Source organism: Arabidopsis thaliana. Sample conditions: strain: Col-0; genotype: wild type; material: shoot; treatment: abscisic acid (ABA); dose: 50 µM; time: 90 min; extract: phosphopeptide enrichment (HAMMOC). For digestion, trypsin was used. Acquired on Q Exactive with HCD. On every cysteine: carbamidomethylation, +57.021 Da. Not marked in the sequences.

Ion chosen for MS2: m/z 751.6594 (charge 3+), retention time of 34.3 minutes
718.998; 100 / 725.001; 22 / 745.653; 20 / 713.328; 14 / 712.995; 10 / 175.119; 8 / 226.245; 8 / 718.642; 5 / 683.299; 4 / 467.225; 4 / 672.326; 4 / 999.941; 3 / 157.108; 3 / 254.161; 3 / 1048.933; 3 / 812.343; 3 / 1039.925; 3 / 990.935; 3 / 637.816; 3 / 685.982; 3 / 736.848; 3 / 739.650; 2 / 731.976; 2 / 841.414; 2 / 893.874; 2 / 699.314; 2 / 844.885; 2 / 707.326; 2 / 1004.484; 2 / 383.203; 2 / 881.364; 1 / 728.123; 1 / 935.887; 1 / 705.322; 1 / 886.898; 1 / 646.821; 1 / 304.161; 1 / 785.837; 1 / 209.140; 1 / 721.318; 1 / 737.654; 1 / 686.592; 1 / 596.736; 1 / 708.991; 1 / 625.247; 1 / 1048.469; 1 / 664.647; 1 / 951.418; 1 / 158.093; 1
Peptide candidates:
1. RPESGLGSGYGGRS(ph)ESEYER (secure, 99%)
Explained intensity: 70%
Cleavages seen: 12 of 19
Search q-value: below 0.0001
Stretches of unproven order: S4-G9, G12-R13, S16-E17
Labelled peaks:
718.998; 100 "precursor-H3PO4(3+)" / 725.001; 22 "?" / 745.653; 20 "precursor-H2O(3+)" / 713.328; 14 "?" / 712.995; 10 "?" / 175.119; 8 "y1" / 226.245; 8 "?" / 718.642; 5 "?" / 683.299; 4 "y5" / 467.225; 4 "y3" / 672.326; 4 "b14-H3PO4(2+)" / 999.941; 3 "y19-H3PO4(2+)" / 157.108; 3 "y1-H2O" / 254.161; 3 "b2" / 1048.933; 3 "y19(2+)" / 812.343; 3 "y6" / 1039.925; 3 "b19(2+)" / 990.935; 3 "b19-H3PO4(2+)" / 637.816; 3 "b13(2+)" / 685.982; 3 "?" / 736.848; 3 "b15-H3PO4(2+)" / 739.650; 2 "?" / 731.976; 2 "?" / 841.414; 2 "b9" / 893.874; 2 "b17(2+)" / 699.314; 2 "?" / 844.885; 2 "b17-H3PO4(2+)" / 707.326; 2 "?" / 1004.484; 2 "b10" / 383.203; 2 "b3" / 881.364; 1 "y7-H3PO4" / 728.123; 1 "?" / 935.887; 1 "y17(2+)" / 705.322; 1 "?" / 886.898; 1 "y17-H3PO4(2+)" / 646.821; 1 "?" / 304.161; 1 "y2" / 785.837; 1 "b15(2+)" / 209.140; 1 "?" / 721.318; 1 "b14(2+)" / 737.654; 1 "?" / 686.592; 1 "?" / 596.736; 1 "y9(2+)" / 708.991; 1 "?" / 625.247; 1 "y10(2+)" / 1048.469; 1 "?" / 664.647; 1 "?" / 951.418; 1 "y18-H3PO4(2+)" / 158.093; 1 "y1-NH3"